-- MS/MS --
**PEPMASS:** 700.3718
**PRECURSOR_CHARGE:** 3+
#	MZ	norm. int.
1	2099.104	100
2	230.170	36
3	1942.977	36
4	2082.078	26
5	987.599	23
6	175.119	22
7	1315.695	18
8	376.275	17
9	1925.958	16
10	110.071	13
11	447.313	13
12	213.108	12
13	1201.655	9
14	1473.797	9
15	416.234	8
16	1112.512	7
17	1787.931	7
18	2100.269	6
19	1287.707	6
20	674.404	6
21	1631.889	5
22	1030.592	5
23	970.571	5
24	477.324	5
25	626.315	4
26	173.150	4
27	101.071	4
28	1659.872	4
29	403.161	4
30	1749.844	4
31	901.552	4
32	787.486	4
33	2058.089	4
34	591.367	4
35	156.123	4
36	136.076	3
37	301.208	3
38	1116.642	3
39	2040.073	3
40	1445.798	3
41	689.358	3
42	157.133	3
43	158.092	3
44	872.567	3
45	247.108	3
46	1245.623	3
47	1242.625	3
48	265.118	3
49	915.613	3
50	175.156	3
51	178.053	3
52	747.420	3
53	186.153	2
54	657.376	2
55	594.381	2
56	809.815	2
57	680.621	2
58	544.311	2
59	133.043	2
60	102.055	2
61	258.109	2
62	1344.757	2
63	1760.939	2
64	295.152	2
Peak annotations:
175.119: y1
626.315: y4
1112.512: y8
872.567: b3
987.599: b4
1116.642: b5
1344.757: b7
1473.797: b8
1659.872: b9
1787.931: b10
158.092: y1-NH3
295.152: y2-NH3
970.571: b4-NH3
1445.798: a8
1631.889: a9
2099.104: parent
101.071: Q immonium
102.055: E immonium
110.071: H immonium
230.170: cleaved tag
Peptide matches:
#1 [TMT6plex]-RK[TMT6plex]EDEVEEWQHR 99%
Precursor error: -1.2 ppm; Intensity explained: 48%; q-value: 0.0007; From protein: Ezrin (EZR, P15311); Location: 437-448; Order not shown by the fragments: R1-E3, V6-E7

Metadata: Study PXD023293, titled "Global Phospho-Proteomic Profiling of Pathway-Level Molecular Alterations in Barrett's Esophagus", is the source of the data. The specimen is from Homo sapiens. Sample conditions: material: esophageal biopsy; multiplexed: Barrett's esophagus, paired adjacent normal and non-Barrett's control biopsies. Digestion was done with trypsin. These spectra were measured on Q Exactive HF-X. Multiply charged fragments may be listed at their singly charged m/z, since the data were charge-deconvoluted.